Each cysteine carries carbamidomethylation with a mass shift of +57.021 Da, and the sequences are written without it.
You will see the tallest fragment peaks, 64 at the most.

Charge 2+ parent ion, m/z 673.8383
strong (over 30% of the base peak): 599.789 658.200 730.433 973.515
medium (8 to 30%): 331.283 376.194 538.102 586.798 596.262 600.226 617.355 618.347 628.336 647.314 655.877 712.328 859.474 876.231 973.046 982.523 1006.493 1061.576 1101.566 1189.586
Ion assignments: 617.355 -> y5; 730.433 -> y6; 859.474 -> y7; 973.515 -> y8; 1101.566 -> y9; 600.226 -> b6-NH3; 712.328 -> b7-H2O
Assignment: SASQNEIEDLIK - good, 90%
Modified residues: none; Formula: C56H95N15O23; Intensity explained: 42%; Cleavages seen: 5 of 11; Species: Mus musculus; Observed mass: 1345.662 Da; Residues the ladder does not order: S1-S3, E8-K12

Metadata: The sample comes from Mus musculus. Proteins were digested with trypsin. The mass spectrometer used for acquisition was timsTOF Pro.